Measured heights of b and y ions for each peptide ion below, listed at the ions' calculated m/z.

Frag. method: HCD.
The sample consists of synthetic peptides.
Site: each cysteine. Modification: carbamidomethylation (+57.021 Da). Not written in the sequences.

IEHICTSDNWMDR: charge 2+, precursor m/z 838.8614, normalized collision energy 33
- 175.119   30 (y1)
- 243.134   3 (b2)
- 290.146   3 (y2)
- 380.193   100 (b3)
- 421.186   4 (y3)
- 493.277   12 (b4)
- 607.266   3 (y4)
- 653.308   4 (b5)
- 717.798   42 (y11 2+)
- 721.309   32 (y5)
- 754.355   2 (b6)
- 782.319   5 (y12 2+)
- 836.336   5 (y6)
- 841.387   1 (b7)
- 923.368   14 (y7)
- 956.414   3 (b8)
- 1024.415   26 (y8)
- 1070.457   1 (b9)
- 1184.446   95 (y9)
- 1256.536   2 (b10)
- 1297.530   50 (y10)
- 1434.589   7 (y11)

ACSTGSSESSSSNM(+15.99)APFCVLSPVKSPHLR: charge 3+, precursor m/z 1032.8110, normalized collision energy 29
- 175.119   32 (y1)
- 232.075   100 (b2)
- 319.107   23 (b3)
- 467.285   35 (y8 2+)
- 510.801   32 (y9 2+)
- 522.315   44 (y4)
- 609.347   38 (y5)
- 737.442   27 (y6)
- 818.953   67 (y14 2+)
- 933.563   81 (y8)
- 1020.595   70 (y9)
- 1028.527   47 (y18 2+)
- 1072.043   35 (y19 2+)
- 1115.559   33 (y20 2+)
- 1159.075   52 (y21 2+)
- 1223.596   29 (y22 2+)
- 1267.112   33 (y23 2+)
- 1310.628   27 (y24 2+)

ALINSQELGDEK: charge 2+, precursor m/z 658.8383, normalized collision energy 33
- 147.113   11 (y1)
- 185.128   100 (b2)
- 276.155   32 (y2)
- 298.213   15 (b3)
- 391.182   10 (y3)
- 412.255   3 (b4)
- 448.204   46 (y4)
- 453.214   2 (y8 2+)
- 499.287   3 (b5)
- 510.236   2 (y9 2+)
- 561.288   38 (y5)
- 566.778   4 (y10 2+)
- 623.320   1 (y11 2+)
- 627.346   1 (b6)
- 690.330   29 (y6)
- 756.389   2 (b7)
- 818.389   14 (y7)
- 905.421   54 (y8)
- 1019.464   93 (y9)
- 1132.548   35 (y10)
- 1245.632   1 (y11)

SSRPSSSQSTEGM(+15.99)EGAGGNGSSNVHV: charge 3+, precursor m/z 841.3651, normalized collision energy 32
- 175.071   2 (b2)
- 255.145   83 (y2)
- 331.172   43 (b3)
- 354.214   14 (y3)
- 409.194   8 (b8 2+)
- 468.257   6 (y4)
- 515.257   10 (b5)
- 555.289   21 (y5)
- 567.755   3 (b11 2+)
- 596.265   18 (b12 2+)
- 602.289   12 (b6)
- 642.321   12 (y6)
- 669.783   6 (b13 2+)
- 689.321   22 (b7)
- 699.342   36 (y7)
- 734.304   4 (b14 2+)
- 762.815   5 (b15 2+)
- 813.385   17 (y8)
- 817.380   64 (b8)
- 870.406   32 (y9)
- 904.412   32 (b9)
- 912.377   3 (b19 2+)
- 927.428   100 (y10)
- 940.887   3 (b20 2+)
- 998.465   27 (y11)
- 1005.460   28 (b10)
- 1055.486   51 (y12)
- 1134.502   64 (b11)
- 1174.512   4 (y24 2+)
- 1184.529   21 (y13)
- 1191.524   40 (b12)
- 1338.559   11 (b13)
- 1388.586   6 (y15)
- 1467.602   6 (b14)

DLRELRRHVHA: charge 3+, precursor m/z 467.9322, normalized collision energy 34
- 227.114   37 (y2)
- 229.118   50 (b2)
- 326.182   4 (y3)
- 385.219   17 (b3)
- 388.225   3 (y6 2+)
- 392.227   10 (b6 2+)
- 444.767   100 (y7 2+)
- 463.241   8 (y4)
- 470.278   9 (b7 2+)
- 509.289   9 (y8 2+)
- 514.262   38 (b4)
- 538.807   5 (b8 2+)
- 588.341   10 (b9 2+)

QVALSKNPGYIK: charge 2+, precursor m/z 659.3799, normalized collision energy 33
- 147.113   38 (y1)
- 228.134   40 (b2)
- 260.197   30 (y2)
- 299.171   34 (b3)
- 412.255   5 (b4)
- 423.260   6 (y3)
- 453.756   8 (y8 2+)
- 480.282   4 (y4)
- 510.298   10 (y9 2+)
- 545.816   23 (y10 2+)
- 577.334   100 (y5)
- 595.351   12 (y11 2+)
- 691.377   38 (y6)
- 819.472   25 (y7)
- 906.504   75 (y8)
- 1019.588   36 (y9)
- 1058.563   3 (b10)
- 1090.625   80 (y10)
- 1171.647   2 (b11)

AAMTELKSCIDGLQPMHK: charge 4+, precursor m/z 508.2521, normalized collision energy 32
- 143.081   20 (b2)
- 147.113   36 (y1)
- 284.172   25 (y2)
- 512.265   100 (y4)
- 586.296   19 (y15 3+)
- 640.324   18 (y5)
- 707.352   16 (y12 2+)
- 763.895   11 (y13 2+)
- 810.429   32 (y7)
- 828.416   14 (y14 2+)
- 878.940   20 (y15 2+)
- 925.456   31 (y8)
- 1285.603   10 (y11)